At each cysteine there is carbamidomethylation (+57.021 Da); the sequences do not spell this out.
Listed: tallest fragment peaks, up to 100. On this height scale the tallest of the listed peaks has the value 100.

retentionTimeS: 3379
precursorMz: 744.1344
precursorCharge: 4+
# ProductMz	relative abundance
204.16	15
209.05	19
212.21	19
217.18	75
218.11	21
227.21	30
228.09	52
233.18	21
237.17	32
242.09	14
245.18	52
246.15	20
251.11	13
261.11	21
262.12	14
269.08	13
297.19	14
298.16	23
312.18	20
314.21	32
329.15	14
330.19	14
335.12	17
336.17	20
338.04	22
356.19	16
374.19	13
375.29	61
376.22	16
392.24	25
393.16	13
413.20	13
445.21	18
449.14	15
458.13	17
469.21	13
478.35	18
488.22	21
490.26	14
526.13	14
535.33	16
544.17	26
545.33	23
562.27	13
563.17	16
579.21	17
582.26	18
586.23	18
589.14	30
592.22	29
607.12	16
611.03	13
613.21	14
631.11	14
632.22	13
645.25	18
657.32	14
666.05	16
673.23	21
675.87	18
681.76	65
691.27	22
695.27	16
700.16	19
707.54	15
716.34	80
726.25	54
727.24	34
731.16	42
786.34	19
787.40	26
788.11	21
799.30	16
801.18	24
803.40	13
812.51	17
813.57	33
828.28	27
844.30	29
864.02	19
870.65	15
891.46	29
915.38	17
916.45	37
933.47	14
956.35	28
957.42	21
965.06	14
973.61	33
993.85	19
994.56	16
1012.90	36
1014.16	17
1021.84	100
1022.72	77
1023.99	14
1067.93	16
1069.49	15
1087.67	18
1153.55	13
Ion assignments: 312.18 -> y2 +HR; 449.14 -> y3 +H; 563.17 -> y4 +N; 691.27 -> y5 +Q; 828.28 -> y6 +H; 956.35 -> y7 +Q; 1069.49 -> y8 +I; 787.40 -> y12^2; 1021.84 -> y17^2; 228.09 -> b2 +IN; 375.29 -> b3 +F; 488.22 -> b4 +I; 673.23 -> b6 or y5-H2O; 916.45 -> y15^2 or y23^3; 376.22 -> b3 iso1; 957.42 -> y7 iso1
Matches:
1) INFIGQQMPNGSLLMFLIQHQNHHR (confidence 0.99)
Calculated monoisotopic mass: 2972.5014 Da; Precursor error: +2.4 ppm; Explained intensity: 21%; Bonds covered: 12 of 24; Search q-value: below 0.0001; From protein: Uncharacterized protein YrdA (yrdA, O07079); Position in protein: 108-132; Taxon: Bacillus subtilis; Stretches of unproven order: I1-N2, G5-M8, P9-L13, L14-L17, H24-R25

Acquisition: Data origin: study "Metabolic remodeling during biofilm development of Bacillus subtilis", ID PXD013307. The sample derives from Bacillus subtilis subsp. subtilis NCIB 3610 = ATCC 6051 = DSM 10. Sample details: strain: NCIB 3610; material: pellicle biofilm cells; time: 28 h. The digestion used trypsin. Fragmentation = HCD. Fragment tolerance: 0.5 m/z.